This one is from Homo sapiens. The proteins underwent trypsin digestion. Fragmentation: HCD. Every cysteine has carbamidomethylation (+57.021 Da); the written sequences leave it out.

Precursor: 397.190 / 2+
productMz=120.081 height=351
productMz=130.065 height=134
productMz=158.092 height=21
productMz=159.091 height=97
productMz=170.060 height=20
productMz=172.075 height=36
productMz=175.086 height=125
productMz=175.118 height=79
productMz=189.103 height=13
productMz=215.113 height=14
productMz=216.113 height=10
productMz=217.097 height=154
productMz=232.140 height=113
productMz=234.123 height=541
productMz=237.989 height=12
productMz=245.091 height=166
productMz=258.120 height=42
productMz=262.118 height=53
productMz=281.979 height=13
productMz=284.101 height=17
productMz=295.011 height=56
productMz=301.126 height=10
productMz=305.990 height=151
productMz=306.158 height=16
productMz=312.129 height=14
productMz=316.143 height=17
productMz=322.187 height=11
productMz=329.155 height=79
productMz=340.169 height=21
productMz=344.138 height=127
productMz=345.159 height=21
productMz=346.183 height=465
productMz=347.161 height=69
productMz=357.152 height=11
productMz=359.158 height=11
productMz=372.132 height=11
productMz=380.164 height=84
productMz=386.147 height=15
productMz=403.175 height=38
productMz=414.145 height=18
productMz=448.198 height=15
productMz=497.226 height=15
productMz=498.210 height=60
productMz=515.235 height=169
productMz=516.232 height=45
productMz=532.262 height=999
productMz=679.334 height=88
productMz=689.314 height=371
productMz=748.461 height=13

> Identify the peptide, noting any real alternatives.
NFWNGR
Conf.: 98%

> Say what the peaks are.
532.262	y4
234.123	a2
346.183	y3
120.081	imm F
515.235	y4-17
245.091	b2-17
232.140	y2
159.091	imm W
679.334	y5
175.118	y1
329.155	y3-17
262.118	b2
258.120	y4-17^2
158.092	y1-17
340.169	y5^2
448.198	b3
215.113	y2-17

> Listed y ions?
y1, y2, y3, y4 and y5.

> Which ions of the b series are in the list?
b2 and b3.

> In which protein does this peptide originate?
F-actin-capping protein subunit alpha-1 (CAPZA1, P52907), residues 167 to 172; number of other genes with the same peptide: 1.